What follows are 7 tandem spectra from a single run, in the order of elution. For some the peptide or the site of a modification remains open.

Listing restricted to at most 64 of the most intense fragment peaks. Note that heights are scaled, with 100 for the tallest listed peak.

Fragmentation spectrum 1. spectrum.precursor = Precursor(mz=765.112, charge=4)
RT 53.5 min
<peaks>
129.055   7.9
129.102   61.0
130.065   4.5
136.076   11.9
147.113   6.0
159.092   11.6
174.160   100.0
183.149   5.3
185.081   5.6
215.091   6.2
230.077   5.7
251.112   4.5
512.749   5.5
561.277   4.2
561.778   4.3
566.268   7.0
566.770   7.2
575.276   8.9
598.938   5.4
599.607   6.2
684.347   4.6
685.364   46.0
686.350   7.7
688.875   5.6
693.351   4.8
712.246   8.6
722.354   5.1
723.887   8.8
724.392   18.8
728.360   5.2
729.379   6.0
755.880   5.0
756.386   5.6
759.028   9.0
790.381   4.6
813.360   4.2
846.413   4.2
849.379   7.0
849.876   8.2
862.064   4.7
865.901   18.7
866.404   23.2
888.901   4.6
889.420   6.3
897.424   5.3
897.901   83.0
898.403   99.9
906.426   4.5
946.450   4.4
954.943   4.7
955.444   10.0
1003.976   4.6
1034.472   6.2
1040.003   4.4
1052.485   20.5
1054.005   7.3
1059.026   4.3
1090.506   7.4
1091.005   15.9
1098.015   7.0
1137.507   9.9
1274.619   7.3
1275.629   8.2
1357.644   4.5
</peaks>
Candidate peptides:
#1 TGTTIGDKDYPIPPNHEM[Oxidation]IFTTDDAYK selected as M+1: high, 90%
Labelled peaks:
mz,ion
129.102,y1-H2O
136.076,imm. Y
147.113,y1
566.268,b11-H2O 2+
566.770,b11-H2O 2+ isotope
575.276,b11 2+
598.938,y15 3+
756.386,b8-H2O
813.360,y7
849.379,y14 2+
849.876,y14 2+ isotope
865.901,y15-CH4SO 2+
866.404,y15-CH4SO 2+ isotope
888.901,y15-H2O 2+
889.420,b9
897.901,y15 2+
898.403,y15 2+ isotope
1034.472,b10-H2O
1040.003,b19-H2O 2+
1052.485,b10

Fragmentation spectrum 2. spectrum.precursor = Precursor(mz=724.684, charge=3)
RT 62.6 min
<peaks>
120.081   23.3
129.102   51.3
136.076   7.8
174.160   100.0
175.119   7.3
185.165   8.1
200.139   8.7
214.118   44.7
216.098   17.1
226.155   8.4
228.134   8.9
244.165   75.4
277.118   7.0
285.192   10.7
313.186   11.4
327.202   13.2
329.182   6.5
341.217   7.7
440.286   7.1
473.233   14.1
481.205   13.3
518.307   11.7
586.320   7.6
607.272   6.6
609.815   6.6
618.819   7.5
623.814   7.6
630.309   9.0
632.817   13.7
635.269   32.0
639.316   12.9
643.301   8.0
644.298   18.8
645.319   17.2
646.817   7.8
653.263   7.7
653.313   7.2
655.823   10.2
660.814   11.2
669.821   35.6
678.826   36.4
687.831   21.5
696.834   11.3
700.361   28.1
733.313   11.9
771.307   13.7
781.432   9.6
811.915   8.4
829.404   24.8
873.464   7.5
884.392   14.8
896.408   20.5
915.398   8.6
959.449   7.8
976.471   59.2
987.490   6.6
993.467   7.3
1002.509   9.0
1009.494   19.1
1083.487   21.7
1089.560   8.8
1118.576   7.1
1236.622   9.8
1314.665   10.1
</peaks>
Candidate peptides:
#1 GGVVSAVC[Trioxidation]HGPAIFENLNDPK: moderate, 80%
#2 anything else: very low, 20%
Labelled peaks:
mz,ion
120.081,imm. F
129.102,y1-H2O
214.118,b3
226.155,y2-H2O
244.165,y2
285.192,a4
313.186,b4
473.233,y4
586.320,y5
700.361,y6
829.404,y7
915.398,b10
959.449,y8-NH3
976.471,y8
1083.487,b12
1089.560,y9
1314.665,y12

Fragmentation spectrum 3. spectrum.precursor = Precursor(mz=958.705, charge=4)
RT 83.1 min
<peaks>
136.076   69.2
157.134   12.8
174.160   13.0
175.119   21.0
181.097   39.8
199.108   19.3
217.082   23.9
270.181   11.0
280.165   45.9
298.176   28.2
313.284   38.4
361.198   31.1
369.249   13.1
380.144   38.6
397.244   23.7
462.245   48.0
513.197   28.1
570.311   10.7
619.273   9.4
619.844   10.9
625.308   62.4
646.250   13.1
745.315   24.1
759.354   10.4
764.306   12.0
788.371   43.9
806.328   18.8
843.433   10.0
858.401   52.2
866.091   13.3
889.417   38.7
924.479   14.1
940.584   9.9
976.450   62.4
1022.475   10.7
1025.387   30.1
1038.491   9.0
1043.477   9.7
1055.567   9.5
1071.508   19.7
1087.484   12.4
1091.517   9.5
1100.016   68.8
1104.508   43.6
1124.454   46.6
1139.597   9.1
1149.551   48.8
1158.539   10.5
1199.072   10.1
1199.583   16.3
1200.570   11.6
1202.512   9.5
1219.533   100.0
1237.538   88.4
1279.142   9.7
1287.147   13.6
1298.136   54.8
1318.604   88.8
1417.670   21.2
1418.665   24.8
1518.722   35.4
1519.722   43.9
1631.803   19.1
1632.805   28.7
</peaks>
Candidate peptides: none found

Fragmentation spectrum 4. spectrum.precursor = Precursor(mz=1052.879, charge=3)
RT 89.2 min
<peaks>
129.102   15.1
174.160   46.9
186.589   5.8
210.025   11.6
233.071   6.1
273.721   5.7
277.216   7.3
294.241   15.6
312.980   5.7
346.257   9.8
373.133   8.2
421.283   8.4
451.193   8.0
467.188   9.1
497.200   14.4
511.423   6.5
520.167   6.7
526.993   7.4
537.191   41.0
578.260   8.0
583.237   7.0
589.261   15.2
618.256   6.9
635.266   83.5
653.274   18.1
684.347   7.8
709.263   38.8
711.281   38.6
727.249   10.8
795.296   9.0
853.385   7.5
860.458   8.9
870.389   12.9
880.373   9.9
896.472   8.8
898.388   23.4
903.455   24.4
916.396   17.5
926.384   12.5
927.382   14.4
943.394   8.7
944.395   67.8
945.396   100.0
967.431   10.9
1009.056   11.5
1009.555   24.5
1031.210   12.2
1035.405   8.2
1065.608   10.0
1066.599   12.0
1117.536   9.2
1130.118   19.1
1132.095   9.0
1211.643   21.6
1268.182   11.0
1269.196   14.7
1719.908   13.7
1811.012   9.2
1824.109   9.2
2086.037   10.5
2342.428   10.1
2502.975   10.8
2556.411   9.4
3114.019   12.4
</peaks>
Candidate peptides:
#1 VDQEM[Oxidation]LYEIILAANYLNIKPLLESGC[Carbamidomethyl]K selected as M+3: high, 85%
#2 anything else: very low, 15%
Labelled peaks:
mz,ion
129.102,y1-H2O
451.193,y4
860.458,y15 2+
903.455,y8
1009.056,y18 2+
1009.555,y18 2+ isotope
1065.608,y19 2+
1130.118,y20 2+
1211.643,y21 2+
1268.182,y22 2+
1719.908,y15
2556.411,b22-H2O

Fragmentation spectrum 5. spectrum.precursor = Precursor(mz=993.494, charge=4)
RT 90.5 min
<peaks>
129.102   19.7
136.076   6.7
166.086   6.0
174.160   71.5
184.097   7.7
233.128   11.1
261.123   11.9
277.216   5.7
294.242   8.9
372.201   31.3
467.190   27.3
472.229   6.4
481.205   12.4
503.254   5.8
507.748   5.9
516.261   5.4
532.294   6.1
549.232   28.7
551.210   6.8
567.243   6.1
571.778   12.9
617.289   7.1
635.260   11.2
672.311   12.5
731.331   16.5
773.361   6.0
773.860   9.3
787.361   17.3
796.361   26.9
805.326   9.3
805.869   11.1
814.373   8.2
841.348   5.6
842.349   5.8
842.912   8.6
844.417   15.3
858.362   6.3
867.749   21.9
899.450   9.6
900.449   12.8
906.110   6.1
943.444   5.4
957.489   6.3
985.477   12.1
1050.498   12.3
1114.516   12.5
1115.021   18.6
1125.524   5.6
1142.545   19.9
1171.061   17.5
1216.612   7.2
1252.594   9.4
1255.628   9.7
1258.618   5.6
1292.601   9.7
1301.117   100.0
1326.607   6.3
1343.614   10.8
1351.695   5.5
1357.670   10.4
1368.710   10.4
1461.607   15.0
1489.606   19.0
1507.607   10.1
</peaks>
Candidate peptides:
#1 AGAPVDEFINQLLPYLEEGDIIIDGGNSHFPDSNRR selected as M+2: high, 90%
Labelled peaks:
mz,ion
136.076,imm. Y
532.294,y4
672.311,y12 2+
787.361,b8
842.912,y15 2+
867.749,y23 3+
899.450,y16 2+
900.449,b9
985.477,y18 2+
1114.516,y20 2+
1115.021,y20 2+ isotope
1125.524,b11-NH3
1142.545,b11
1171.061,y21 2+
1252.594,y22 2+
1255.628,b12
1292.601,y23-NH3 2+
1301.117,y23 2+
1343.614,y12
1351.695,b13-NH3
1357.670,y24 2+
1368.710,b13

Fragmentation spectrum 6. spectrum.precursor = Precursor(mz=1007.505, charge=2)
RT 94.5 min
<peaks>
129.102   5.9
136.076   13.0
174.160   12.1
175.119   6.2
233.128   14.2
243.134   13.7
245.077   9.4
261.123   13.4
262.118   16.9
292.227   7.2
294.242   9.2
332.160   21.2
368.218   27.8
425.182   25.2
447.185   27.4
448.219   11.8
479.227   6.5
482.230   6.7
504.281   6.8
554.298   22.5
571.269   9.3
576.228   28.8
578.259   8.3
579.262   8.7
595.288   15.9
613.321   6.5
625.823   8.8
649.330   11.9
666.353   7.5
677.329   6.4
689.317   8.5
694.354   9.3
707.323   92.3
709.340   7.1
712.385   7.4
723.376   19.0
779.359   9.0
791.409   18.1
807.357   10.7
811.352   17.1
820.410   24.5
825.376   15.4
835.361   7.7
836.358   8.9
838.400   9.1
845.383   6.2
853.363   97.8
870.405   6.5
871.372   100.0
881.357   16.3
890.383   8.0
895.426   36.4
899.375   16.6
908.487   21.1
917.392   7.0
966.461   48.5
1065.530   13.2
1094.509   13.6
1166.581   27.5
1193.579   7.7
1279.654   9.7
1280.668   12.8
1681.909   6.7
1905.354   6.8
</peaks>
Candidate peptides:
#1 FNYVAVGDLDVLPYADEL selected as M+1: high, 90%
Labelled peaks:
mz,ion
136.076,imm. Y
243.134,y2-H2O
262.118,b2
332.160,internal PYA
425.182,b3
447.185,internal PYAD
448.219,internal NYVA
576.228,internal PYADE
578.259,b5-NH3
579.262,b5-NH3 isotope
595.288,b5
677.329,b6-NH3
689.317,y6-H2O
694.354,b6
707.323,y6
820.410,y7
1094.509,b10
1193.579,b11

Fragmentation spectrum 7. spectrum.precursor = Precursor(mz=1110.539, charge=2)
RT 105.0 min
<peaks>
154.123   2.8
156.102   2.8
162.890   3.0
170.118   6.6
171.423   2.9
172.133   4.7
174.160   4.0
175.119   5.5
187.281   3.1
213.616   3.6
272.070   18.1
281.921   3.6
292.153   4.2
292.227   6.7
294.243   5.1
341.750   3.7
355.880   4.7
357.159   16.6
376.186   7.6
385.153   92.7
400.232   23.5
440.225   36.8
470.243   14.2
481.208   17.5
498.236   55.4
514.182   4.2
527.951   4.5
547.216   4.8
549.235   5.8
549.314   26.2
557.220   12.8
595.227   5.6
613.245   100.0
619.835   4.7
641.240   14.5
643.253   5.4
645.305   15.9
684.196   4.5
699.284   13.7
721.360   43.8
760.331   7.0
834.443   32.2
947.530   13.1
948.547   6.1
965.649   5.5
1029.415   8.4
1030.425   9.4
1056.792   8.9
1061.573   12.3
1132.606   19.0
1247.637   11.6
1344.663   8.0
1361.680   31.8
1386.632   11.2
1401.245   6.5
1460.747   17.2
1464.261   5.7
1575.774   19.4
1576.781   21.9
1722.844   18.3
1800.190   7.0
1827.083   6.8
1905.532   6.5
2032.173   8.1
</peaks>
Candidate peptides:
#1 C[Carbamidomethyl]Q[Ammonia-loss]LLFDVNDANILGDNFLR: moderate, 75%
#2 anything else: very low, 25%
Labelled peaks:
mz,ion
175.119,y1
272.070,b2
357.159,a3
376.186,internal LFD
385.153,b3
470.243,a4
481.208,b4-NH3
498.236,b4
549.314,y4
645.305,b5
721.360,y6
760.331,b6
834.443,y7
947.530,y8
1061.573,y9
1132.606,y10
1247.637,y11
1344.663,y12-NH3
1361.680,y12
1386.632,b12
1460.747,y13
1575.774,y14
1576.781,y14 isotope
1722.844,y15

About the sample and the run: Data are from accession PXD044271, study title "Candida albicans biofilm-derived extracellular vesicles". The sample under study is from Candida albicans. The sample: strain: SC5314; material: biofilm-derived extracellular vesicles; medium: RPMI 1640 with HEPES; time: 48 h biofilm growth. Digest: trypsin. Measured on Q Exactive HF.